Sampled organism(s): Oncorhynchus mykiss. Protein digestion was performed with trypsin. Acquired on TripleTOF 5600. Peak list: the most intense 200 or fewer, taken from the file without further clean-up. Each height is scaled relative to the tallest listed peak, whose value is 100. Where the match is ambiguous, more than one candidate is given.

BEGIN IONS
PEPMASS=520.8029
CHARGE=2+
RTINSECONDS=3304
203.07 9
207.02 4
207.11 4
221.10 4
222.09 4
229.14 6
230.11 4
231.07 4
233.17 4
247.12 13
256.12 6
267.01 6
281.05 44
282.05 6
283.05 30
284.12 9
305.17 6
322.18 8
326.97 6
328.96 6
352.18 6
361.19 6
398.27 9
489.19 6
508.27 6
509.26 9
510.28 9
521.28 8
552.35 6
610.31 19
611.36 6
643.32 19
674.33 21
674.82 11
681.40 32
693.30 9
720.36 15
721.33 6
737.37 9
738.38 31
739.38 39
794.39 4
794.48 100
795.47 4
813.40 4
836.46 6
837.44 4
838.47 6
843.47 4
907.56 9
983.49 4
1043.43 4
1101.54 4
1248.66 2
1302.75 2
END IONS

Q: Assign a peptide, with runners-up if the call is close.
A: KGVIPGELLD
Est. probability: 99%

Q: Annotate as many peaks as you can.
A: 643.32 y6+, 398.27 b4+, 552.35 b6+, 681.40 b7+, 794.48 b8+, 907.56 b9+

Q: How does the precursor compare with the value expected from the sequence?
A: m/z (calc) = 520.8030; error = -0.1 ppm.